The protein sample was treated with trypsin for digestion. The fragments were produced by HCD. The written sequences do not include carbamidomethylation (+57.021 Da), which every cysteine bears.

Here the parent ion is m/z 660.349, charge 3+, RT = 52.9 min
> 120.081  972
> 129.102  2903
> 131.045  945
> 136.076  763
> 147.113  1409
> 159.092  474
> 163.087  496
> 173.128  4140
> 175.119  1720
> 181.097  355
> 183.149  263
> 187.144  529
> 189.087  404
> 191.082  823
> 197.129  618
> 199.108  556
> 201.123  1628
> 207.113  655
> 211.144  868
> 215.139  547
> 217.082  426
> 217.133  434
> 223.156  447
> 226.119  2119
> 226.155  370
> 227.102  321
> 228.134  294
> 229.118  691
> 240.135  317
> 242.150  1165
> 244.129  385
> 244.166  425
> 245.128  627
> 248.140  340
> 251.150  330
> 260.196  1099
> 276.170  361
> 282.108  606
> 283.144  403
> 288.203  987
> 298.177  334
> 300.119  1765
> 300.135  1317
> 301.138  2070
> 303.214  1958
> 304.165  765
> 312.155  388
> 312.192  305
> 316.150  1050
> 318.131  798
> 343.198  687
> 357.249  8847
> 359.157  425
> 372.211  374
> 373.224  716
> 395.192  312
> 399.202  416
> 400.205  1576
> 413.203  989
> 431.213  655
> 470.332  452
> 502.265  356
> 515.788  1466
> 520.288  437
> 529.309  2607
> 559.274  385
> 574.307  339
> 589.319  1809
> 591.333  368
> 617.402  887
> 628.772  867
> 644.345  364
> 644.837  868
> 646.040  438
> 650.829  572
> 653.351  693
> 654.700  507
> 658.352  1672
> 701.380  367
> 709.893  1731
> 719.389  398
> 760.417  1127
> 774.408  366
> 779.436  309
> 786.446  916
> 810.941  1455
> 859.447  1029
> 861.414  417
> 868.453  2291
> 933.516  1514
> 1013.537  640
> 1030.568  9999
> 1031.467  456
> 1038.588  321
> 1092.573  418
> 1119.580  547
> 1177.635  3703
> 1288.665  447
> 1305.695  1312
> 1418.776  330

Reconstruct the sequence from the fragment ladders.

The precursor sits at m/z 660.349 with charge 3+, so the neutral mass is 1978.025 Da.

From a start of water plus a proton (19.018), the y ions read from the C-terminal end:
y1 175.119: +156.101 = R
y2 303.214: +128.095 = K
y4 529.309: +226.095 = possibly E + P
y5 658.352: +129.043 = E
y6 786.446: +128.094 = K
y7 933.516: +147.070 = F
y8 1030.568: +97.052 = P
y9 1177.635: +147.067 = F
y10 1305.695: +128.060 = Q
y11 1418.776: +113.081 = L/I
Last y -> MH+ (whole peptide): 560.26 = residues left unassigned

From a start of one proton (1.007), the b ions read from the N-terminal end:
b1 131.045: +130.038 = S with the terminal +43.01
b2 244.129: +113.084 = L/I
b3 359.157: +115.028 = D

Between the cleavages of b 359.157 and y 1418.776, by the precursor mass: 202.11 = possibly T + T

Putting the steps together: [+43.0058]-SLD[202.11]LQFPFKE[226.095]KR. This is not a full sequence. Each L may be isoleucine.

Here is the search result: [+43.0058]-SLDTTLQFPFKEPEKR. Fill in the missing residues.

202.11: TT, 202.095 by calculation
226.095: PE, 226.095 by calculation
Total: 1978.016 Da calculated, 1978.025 Da from the precursor.

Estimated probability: 0.99
Interpreted peaks:
y8	1030.568
y9	1177.635
y4	529.309
y14^2+	868.453
b2-H2O	226.119
y2	303.214
y9^2+	589.319
internal DTT-H2O	300.119
y11^2+	709.893
y1	175.119
y5	658.352
internal LD-CO	201.123
y7	933.516
y8^2+	515.788
y13^2+	810.941
y10	1305.695
internal LQ	242.150
y12^2+	760.417
y14-H2O^2+	859.447
immonium F	120.081
b1	131.045
y6	786.446
y10-NH3^2+	644.837
internal DTT	318.131
internal PFK	373.224
y10^2+	653.351
internal LD	229.118
internal TLQ	343.198
internal LDTT	431.213
y8-NH3	1013.537
internal FP	245.128
internal TL-H2O	197.129
internal EP-CO	199.108
internal TL	215.139
internal TL-CO	187.144
y10-NH3	1288.665
internal FPFK	520.288
internal FP-CO	217.133
internal DT	217.082
b3	359.157
internal DT-CO	189.087
b2	244.129
y11-NH3^2+	701.380
y10-H2O^2+	644.345
internal FK	276.170
internal PFKE	502.265
y11	1418.776
internal EP	227.102